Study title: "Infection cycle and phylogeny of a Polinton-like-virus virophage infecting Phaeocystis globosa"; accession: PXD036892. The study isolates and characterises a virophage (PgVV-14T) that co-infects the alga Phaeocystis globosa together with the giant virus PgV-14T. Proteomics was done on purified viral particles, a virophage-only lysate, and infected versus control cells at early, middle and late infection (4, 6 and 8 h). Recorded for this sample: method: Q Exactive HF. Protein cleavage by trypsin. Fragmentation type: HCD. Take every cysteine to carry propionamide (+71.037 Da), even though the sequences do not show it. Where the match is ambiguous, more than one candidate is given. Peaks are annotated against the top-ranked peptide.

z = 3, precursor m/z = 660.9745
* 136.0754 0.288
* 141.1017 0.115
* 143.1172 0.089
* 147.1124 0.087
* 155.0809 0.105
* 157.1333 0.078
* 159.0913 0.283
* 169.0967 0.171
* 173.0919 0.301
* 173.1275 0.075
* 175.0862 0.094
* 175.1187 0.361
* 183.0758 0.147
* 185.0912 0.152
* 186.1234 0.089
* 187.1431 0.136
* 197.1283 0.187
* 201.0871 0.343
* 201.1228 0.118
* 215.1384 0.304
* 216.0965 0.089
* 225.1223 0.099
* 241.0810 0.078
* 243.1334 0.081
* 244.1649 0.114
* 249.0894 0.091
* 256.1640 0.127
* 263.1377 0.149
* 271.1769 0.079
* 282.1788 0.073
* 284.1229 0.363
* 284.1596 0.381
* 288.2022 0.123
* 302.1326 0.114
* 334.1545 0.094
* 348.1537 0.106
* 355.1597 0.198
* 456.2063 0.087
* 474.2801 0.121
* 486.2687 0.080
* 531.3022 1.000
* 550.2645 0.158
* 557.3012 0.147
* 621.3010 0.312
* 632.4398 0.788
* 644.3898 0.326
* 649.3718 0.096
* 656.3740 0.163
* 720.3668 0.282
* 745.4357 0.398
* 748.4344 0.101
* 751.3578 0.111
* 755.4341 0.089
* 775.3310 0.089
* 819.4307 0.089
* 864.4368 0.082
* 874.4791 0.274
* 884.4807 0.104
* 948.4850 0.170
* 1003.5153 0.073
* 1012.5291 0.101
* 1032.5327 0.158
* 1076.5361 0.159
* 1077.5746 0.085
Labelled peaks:
- y1, 175.1187
- y2, 288.2022
- y3, 474.2801
- y4, 531.3022
- y5, 644.3898
- y6, 745.4357
- y7, 874.4791
- y8, 1003.5153
- b2, 201.0871
- b3, 348.1537
- y2-NH3, 271.1769
- b2-H2O, 183.0758
- a2, 173.0919
- imm(W), 159.0913
Best match: AEFWDNTNEETIGWLR - confident
Modified residues: none
Chemical formula: C89H125N23O29
Calculated mass: 1979.9014 Da
Precursor error: +0.2 ppm
Matched intensity: 34%
Cleavages seen: 10 of 15
Order taken from the database: A1-E2, W4-N8